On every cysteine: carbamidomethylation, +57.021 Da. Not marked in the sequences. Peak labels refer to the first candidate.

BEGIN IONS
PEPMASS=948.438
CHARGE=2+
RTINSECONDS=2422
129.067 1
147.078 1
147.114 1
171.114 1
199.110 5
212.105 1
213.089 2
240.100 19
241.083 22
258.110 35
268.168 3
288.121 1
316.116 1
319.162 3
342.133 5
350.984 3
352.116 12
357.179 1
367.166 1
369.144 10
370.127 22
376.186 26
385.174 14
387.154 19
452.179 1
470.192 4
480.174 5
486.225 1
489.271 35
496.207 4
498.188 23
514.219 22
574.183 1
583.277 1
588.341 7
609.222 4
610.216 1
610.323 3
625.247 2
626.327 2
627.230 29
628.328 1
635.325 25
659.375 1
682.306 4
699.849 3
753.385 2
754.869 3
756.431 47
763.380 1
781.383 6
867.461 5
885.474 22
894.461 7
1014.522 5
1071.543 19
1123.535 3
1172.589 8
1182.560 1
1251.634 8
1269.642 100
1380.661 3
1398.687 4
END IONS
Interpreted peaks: 1269.642 -> y13, 756.431 -> y8, 258.110 -> internal-EQ, 489.271 -> y5, 627.230 -> b5, 376.186 -> y4, 635.325 -> y13++, 498.188 -> b4, 241.083 -> b2, 370.127 -> b3, 885.474 -> y9, 514.219 -> internal-PTGEE, 387.154 -> internal-EEQ, 1071.543 -> y11, 240.100 -> internal-EQ-H2O, 385.174 -> internal-EPTG, 352.116 -> b3-H2O, 369.144 -> internal-EEQ-H2O, 1251.634 -> y13-H2O, 1172.589 -> y12, 588.341 -> y6, 867.461 -> y9-H2O, 480.174 -> b4-H2O, 199.110 -> internal-PT, 1014.522 -> y10, 342.133 -> a3, 609.222 -> b5-H2O, 470.192 -> a4, 1398.687 -> y14, 699.849 -> y14++, 319.162 -> y3, 754.869 -> y15-H2O++, 268.168 -> internal-PAV, 213.089 -> a2, 147.114 -> y1, 171.114 -> internal-AV, 288.121 -> internal-TGE, 659.375 -> y7, 316.116 -> internal-GEE
Assignment: (pyro)-QEEQEPTGEEPAVLGGDK, 0.99
Mods: cyclisation to pyroglutamate on the N-terminus
Chemical formula: C79H122N20O34
Monoisotopic mass: 1894.8432 Da
Matched intensity: 92%
Bonds covered: 15 of 17
Source protein: DNA oxidative demethylase ALKBH2 (ALKBH2, Q6NS38)
Protein positions: 17-34
Neutral mass: 1894.861 Da
Order not shown by the fragments: Q1-E2, G16-D17

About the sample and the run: The biological source of the sample is Homo sapiens. Proteins were subjected to digestion with trypsin. For these spectra the fragmentation method was HCD.